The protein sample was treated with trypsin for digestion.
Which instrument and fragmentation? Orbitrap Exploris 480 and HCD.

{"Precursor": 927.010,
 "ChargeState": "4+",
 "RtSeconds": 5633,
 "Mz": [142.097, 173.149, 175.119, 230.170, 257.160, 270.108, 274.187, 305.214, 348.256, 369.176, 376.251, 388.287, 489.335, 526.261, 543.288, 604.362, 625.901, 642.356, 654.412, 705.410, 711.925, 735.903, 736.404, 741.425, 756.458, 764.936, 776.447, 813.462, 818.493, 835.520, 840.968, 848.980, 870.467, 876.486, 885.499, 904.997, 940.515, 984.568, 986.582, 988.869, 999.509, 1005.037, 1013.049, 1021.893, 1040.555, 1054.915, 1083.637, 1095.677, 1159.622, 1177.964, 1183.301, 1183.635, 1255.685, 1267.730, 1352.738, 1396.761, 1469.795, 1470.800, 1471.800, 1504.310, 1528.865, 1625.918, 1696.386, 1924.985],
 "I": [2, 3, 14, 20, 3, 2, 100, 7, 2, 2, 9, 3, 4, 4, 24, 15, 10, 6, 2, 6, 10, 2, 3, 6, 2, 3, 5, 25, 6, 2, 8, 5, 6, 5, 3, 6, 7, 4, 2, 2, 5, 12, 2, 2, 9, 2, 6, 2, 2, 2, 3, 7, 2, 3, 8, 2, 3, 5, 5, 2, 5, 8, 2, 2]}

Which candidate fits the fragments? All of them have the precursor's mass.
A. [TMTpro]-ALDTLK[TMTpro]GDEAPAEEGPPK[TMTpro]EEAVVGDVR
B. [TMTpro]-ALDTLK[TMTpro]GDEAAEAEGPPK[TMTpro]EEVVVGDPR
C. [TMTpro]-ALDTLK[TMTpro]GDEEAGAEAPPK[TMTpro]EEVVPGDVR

Best fit: C
b and y ion matches: 11 for A, 23 for B and 31 for C.

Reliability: very high
Fragment ions:
175.12,y1
274.19,y2
543.29,y5
642.36,y6
741.43,y7
870.47,y8
999.51,y9
1528.87,y11
764.94,y11^2+
1625.92,y12
813.46,y12^2+
848.98,y13^2+
1013.05,y17^2+
376.25,b1
489.34,b2
604.36,b3
705.41,b4
818.49,b5
625.90,b6^2+
654.41,b7^2+
711.93,b8^2+
776.45,b9^2+
840.97,b10^2+
876.49,b11^2+
905.00,b12^2+
940.52,b13^2+
1005.04,b14^2+
1040.56,b15^2+
988.87,b20^3+
1021.89,b21^3+
1054.92,b22^3+
257.16,y2-17
526.26,y5-17
348.26,a1
270.11,int. PGD
369.18,int. AEAP
756.46,int. PPK[TMTpro]E
885.50,int. PPK[TMTpro]EE
984.57,int. PPK[TMTpro]EEV
986.58,int. PK[TMTpro]EEVV
305.21,intact tag